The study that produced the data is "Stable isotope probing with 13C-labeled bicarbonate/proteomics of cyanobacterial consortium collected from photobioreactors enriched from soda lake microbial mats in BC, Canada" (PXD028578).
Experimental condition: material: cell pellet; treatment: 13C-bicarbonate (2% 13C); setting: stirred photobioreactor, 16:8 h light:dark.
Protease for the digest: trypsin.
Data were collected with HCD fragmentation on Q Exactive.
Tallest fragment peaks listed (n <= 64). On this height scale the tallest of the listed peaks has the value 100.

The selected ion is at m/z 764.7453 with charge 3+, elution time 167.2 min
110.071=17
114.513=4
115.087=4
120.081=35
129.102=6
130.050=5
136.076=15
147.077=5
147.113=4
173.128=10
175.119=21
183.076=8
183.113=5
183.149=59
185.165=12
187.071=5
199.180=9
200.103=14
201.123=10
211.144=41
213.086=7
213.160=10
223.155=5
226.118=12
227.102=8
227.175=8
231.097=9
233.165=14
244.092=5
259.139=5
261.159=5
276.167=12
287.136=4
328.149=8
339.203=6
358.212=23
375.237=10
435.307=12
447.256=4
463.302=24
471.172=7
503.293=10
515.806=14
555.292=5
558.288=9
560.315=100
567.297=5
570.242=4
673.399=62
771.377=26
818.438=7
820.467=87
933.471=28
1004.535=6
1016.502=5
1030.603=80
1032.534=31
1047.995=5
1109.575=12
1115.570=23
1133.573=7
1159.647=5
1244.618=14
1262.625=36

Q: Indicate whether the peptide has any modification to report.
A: No, none.

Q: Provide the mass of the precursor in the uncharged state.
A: A neutral mass of 2291.214 Da follows from (m/z − 1.00728) × 3.

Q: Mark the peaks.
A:
m/z 110.071: imm. H
m/z 120.081: imm. F
m/z 173.128: internal VT-CO
m/z 175.119: y1
m/z 183.113: internal VT-H2O
m/z 183.149: internal PL-CO
m/z 185.165: a2
m/z 199.180: internal LL-CO
m/z 201.123: internal VT
m/z 211.144: internal PL
m/z 213.086: internal TE-H2O
m/z 213.160: b2
m/z 227.102: internal PE
m/z 227.175: internal LL
m/z 231.097: internal TE
m/z 233.165: internal LF-CO
m/z 259.139: y2-NH3
m/z 261.159: internal LF
m/z 276.167: y2
m/z 328.149: internal TEP
m/z 358.212: y3-NH3
m/z 375.237: y3
m/z 435.307: a4
m/z 463.302: b4
m/z 471.172: internal PEED
m/z 503.293: y4
m/z 515.806: y9++
m/z 558.288: b10-H2O++
m/z 560.315: y5
m/z 567.297: b10++
m/z 570.242: internal PEEDV
m/z 673.399: y6
m/z 818.438: b7
m/z 820.467: y7
m/z 933.471: b8
m/z 1004.535: a9
m/z 1030.603: y9
m/z 1032.534: b9
m/z 1115.570: b10-H2O
m/z 1133.573: b10
m/z 1159.647: y10
m/z 1244.618: b11-H2O
m/z 1262.625: b11

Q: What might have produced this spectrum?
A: {"VLLHPEEDVTEPLFIGQVTR": "99%"}

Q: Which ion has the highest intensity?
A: The identity of the m/z 560.315 peak is y5: the last 5 residues (GQVTR), charge 1+.

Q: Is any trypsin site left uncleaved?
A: No missed sites.